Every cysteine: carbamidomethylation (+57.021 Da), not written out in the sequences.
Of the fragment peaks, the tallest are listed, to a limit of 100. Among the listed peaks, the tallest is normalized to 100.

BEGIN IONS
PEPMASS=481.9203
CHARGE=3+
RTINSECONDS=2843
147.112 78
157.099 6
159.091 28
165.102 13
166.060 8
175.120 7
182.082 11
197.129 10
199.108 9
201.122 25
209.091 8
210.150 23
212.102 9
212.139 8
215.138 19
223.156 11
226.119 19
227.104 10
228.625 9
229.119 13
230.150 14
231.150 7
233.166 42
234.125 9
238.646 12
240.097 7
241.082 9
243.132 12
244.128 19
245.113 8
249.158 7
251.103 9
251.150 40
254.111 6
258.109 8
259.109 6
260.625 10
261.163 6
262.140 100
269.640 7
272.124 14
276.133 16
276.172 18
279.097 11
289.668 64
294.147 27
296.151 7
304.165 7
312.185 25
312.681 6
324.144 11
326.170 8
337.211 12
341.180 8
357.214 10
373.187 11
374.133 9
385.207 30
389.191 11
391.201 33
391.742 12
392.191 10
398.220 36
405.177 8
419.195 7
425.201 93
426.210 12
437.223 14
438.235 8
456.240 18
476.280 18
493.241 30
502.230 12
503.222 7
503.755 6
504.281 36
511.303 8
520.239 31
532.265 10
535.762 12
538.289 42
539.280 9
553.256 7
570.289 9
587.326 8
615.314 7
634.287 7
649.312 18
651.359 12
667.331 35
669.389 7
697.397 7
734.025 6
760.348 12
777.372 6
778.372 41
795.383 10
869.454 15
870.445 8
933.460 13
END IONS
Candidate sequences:
1) LFLHWINPEM[+15.9949]K - 0.99
Elemental formula: C69H102N16O16S
Theoretical neutral mass: 1442.7380 Da
Matched intensity: 22%
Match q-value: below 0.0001
Protein's organism: Homo sapiens
Observed mass: 1442.739 Da
Stretches of unproven order: L1-F2, W5-I6
Matched peaks: 147.112 y1, 159.091 immonium W, 212.102 y3^2, 228.625 y4-CH4SO^2, 230.150 y2-CH4SO, 233.166 a2, 260.625 y4^2, 261.163 b2, 294.147 y2, 405.177 y3-H2O, 502.230 y4-H2O, 503.222 y4-NH3, 503.755 y8-CH4SO^2, 511.303 b4, 520.239 y4, 535.762 y8^2, 570.289 y5-CH4SO, 634.287 y5, 649.312 b10^2, 869.454 y7-CH4SO, 933.460 y7
Probably mixed in: FKDIFQEIYDK (3+, m/z 482.58): 262.140 y2, 276.172 b2, 425.201 y3, 504.281 b4, 538.289 y4, 667.331 y5, 795.383 y6

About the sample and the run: Species of origin: Homo sapiens. Conditions of this sample: material: spermatozoa; clinical group: healthy normozoospermic fertile. Peptides were generated by digestion with trypsin. Instrument: Q Exactive HF.